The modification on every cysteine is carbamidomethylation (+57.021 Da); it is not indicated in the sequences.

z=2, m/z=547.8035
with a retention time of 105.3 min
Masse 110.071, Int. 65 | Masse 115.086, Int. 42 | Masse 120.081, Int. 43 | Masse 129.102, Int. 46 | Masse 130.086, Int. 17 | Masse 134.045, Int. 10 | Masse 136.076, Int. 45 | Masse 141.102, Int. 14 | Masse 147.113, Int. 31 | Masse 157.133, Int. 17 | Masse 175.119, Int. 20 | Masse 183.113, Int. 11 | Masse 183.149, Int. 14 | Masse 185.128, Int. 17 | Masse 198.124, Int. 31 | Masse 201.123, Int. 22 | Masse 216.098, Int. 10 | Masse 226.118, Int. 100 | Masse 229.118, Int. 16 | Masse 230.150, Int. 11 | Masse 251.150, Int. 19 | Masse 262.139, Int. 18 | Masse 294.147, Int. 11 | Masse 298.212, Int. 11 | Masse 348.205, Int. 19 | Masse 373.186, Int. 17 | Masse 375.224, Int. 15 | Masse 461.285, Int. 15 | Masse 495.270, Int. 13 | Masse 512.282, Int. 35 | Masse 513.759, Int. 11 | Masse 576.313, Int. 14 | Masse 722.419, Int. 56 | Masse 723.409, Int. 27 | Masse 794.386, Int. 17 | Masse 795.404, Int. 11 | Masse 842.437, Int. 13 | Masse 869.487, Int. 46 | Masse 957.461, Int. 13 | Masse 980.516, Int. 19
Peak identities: 147.113 is y1; 262.139 is y2; 375.224 is y3; 512.282 is y4; 722.419 is y6; 869.487 is y7; 226.118 is b2; 373.186 is b3; 129.102 is y1-H2O; 130.086 is y1-NH3; 980.516 is y8-NH3; 198.124 is a2; 201.123 is internal LD-CO; 229.118 is internal LD; 251.150 is internal LH; 348.205 is internal PLH; 461.285 is internal PLHL; 495.270 is internal FPLH; 576.313 is internal PLHLD; 110.071 is imm. H; 120.081 is imm. F
Best match: PQFPLHLDK (confidence 99%)
PTMs: none; Elemental formula: C52H79N13O13; Calculated mass: 1093.5920 Da; Error: +0.4 ppm; Matched intensity: 67%; Cleavages seen: 6 of 8; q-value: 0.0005; Protein match: Carnosine N-methyltransferase (Carnmt1, Q80UY1); Precursor neutral mass: 1093.592 Da; Termini: one end was not made by the enzyme; Residues the ladder does not order: P1-Q2, P4-L5

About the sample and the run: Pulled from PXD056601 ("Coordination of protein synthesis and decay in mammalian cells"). The biological source of the sample is Mus musculus. The proteins had been digested by trypsin. MS instrument: Orbitrap Exploris 480 | fragmentation: HCD.